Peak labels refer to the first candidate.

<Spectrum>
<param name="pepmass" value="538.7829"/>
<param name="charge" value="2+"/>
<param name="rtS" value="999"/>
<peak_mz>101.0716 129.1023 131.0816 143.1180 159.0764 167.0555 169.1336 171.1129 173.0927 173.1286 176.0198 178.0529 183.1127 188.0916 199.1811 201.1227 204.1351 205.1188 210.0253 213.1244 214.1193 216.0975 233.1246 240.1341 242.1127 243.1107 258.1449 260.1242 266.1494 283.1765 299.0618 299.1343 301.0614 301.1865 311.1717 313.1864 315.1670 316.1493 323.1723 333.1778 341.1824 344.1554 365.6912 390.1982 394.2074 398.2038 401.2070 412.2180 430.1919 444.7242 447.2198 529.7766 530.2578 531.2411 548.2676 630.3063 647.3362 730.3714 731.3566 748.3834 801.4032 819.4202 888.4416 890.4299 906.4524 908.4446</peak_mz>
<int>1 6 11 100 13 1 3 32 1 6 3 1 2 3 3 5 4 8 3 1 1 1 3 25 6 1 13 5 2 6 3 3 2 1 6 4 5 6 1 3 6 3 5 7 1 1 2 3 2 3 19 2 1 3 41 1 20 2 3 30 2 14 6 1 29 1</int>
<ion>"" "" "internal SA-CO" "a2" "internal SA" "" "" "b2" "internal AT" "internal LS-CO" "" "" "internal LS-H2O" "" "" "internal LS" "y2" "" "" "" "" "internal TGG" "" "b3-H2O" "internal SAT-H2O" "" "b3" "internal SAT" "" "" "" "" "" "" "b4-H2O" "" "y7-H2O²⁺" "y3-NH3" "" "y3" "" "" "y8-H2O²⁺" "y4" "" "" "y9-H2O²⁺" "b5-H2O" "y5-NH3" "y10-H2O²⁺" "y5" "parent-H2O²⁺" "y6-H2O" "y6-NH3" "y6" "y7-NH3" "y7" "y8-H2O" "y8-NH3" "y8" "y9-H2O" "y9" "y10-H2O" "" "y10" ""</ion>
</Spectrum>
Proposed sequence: GLSATVTGGQ[Deamidated]KG
ID confidence: confident
Next best: none
Modified residues: deamidation on Q10
Molecular formula: C44H77N13O18
Theoretical neutral mass: 1075.5510 Da
Precursor mass error: +0.3 ppm
Explained intensity: 86%
Bond coverage: 9 of 11
Organism: Homo sapiens
Precursor neutral mass: 1075.551 Da
Order taken from the database: G1-L2, K11-G12

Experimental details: Sample organism: Homo sapiens. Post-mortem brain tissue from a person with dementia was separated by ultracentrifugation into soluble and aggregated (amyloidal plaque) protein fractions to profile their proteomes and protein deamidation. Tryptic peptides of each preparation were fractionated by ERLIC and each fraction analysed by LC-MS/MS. Sample conditions: run type: fraction series; material: post-mortem brain tissue; clinical group: dementia; fraction: ERLIC fraction 02. Which fragmentation method? HCD.